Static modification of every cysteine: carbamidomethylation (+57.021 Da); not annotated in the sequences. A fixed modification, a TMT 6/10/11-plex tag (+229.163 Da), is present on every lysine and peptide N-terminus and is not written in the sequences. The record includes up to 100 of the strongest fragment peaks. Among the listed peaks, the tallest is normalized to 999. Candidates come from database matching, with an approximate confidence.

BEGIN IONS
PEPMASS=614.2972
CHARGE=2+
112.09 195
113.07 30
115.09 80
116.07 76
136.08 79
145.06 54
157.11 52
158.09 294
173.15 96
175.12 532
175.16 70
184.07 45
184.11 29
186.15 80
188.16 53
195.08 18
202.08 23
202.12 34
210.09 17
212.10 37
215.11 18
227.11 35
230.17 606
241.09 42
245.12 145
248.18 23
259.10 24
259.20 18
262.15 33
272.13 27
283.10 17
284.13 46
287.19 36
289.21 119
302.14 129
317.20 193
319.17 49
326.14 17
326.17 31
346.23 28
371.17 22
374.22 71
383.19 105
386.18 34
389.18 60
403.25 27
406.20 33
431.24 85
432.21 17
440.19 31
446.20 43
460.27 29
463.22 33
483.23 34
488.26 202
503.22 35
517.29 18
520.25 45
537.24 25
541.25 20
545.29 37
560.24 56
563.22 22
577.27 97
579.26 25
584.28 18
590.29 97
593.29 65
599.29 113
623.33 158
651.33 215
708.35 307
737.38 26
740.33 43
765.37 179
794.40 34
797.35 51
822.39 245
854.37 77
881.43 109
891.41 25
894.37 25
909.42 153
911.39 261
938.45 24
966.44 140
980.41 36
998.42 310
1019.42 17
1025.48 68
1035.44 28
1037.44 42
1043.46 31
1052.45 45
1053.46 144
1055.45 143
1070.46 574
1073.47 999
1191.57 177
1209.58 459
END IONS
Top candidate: SGGGYGGGSGSR
Match probability: 0.99
Modified residues: only the fixed ones | Molecular formula: C46[13C]4H79N16[15N]O19 | Mass error: -3.6 ppm | Matched intensity: 54% | Backbone bonds with an ion: 11 of 11 | Taxon: Homo sapiens
Peaks accounted for:
175.12 → y1
262.15 → y2
319.17 → y3
406.20 → y4
463.22 → y5
520.25 → y6
577.27 → y7
740.33 → y8
797.35 → y9
854.37 → y10
911.39 → y11
317.20 → b1
374.22 → b2
431.24 → b3
488.26 → b4
651.33 → b5
708.35 → b6
765.37 → b7
822.39 → b8
909.42 → b9
966.44 → b10
157.11 → y1-H2O
158.09 → y1-NH3
245.12 → y2-NH3
302.14 → y3-NH3
389.18 → y4-NH3
446.20 → y5-NH3
503.22 → y6-NH3
560.24 → y7-NH3
894.37 → y11-NH3
891.41 → b9-H2O
289.21 → a1
346.23 → a2
403.25 → a3
460.27 → a4
623.33 → a5
737.38 → a7
794.40 → a8
881.43 → a9
938.45 → a10
145.06 → internal GS
184.07 → internal GGS-H2O
202.08 → internal GGS
259.10 → internal GGGS
112.09 → imm(R-NH3)
136.08 → imm(Y)
230.17 → cleaved tag

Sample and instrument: organism=Nematostella vectensis. Conditions of this sample: material: decellularized mesoglea (extracellular matrix). The proteins had been digested by trypsin. Measurements were performed with Q Exactive as the instrument.